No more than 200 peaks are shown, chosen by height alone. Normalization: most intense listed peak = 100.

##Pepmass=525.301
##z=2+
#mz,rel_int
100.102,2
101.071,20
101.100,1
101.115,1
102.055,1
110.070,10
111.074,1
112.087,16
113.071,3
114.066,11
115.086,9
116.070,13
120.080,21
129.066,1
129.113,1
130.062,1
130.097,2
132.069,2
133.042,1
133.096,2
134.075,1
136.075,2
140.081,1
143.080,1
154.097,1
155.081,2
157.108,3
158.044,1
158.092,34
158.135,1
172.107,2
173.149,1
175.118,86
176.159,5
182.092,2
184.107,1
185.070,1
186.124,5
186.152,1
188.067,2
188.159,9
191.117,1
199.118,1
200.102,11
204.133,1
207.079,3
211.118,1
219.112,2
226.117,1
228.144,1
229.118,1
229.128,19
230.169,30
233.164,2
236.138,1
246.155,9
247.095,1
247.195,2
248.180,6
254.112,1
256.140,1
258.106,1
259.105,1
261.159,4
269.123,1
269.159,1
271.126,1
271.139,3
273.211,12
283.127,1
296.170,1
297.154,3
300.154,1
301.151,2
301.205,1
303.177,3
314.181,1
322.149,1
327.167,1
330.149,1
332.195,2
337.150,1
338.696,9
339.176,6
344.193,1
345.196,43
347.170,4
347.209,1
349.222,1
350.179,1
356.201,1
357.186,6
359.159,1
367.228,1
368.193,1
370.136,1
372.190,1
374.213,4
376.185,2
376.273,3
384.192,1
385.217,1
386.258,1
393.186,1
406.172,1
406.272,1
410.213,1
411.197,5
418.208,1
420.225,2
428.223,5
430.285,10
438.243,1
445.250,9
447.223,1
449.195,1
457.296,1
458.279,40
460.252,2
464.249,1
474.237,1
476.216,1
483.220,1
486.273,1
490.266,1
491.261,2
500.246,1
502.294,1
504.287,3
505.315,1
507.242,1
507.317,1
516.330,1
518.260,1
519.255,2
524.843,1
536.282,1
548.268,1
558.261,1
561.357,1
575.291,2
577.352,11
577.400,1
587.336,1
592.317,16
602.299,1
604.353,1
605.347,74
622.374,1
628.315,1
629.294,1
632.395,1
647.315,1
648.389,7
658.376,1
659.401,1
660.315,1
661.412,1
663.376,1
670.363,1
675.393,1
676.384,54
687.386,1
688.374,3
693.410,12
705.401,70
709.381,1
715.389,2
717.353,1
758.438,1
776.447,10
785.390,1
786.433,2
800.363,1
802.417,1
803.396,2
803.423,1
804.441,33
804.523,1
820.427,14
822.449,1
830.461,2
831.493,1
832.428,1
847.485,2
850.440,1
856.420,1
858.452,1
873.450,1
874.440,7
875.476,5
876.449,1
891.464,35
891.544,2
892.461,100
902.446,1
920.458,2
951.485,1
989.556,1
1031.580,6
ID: (tmt)-DLFAQAR - 99%
Modified residues: a TMT 6/10/11-plex tag on the N-terminus; Share of listed intensity explained: 63%; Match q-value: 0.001; Order not fixed by the main ion series: none
Ions assigned: 175.118 y1, 246.155 y2, 374.213 y3, 445.250 y4, 592.317 y5, 705.401 y6, 345.196 b1, 458.279 b2, 605.347 b3, 676.384 b4, 804.441 b5, 875.476 b6, 157.108 y1-H2O, 158.092 y1-NH3, 228.144 y2-H2O, 229.128 y2-NH3, 356.201 y3-H2O, 357.186 y3-NH3, 428.223 y4-NH3, 575.291 y5-NH3, 688.374 y6-NH3, 587.336 b3-H2O, 658.376 b4-H2O, 786.433 b5-H2O, 858.452 b6-NH3, 430.285 a2, 577.352 a3, 648.389 a4, 776.447 a5, 847.485 a6, 172.107 internal AQ-CO, 191.117 internal FA-CO, 200.102 internal AQ, 219.112 internal FA, 233.164 internal LF-CO, 261.159 internal LF, 271.139 internal AQA, 332.195 internal LFA, 347.170 internal FAQ, 418.208 internal FAQA, 460.252 internal LFAQ, 101.071 immonium Q, 112.087 immonium R-NH3, 120.080 immonium F, 129.113 immonium R, 230.169 cleaved tag

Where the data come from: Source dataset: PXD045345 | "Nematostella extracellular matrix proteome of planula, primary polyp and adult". Organism of origin: Nematostella vectensis. Recorded for this sample: material: decellularized mesoglea (extracellular matrix). Protease: trypsin. Instrument used: Q Exactive.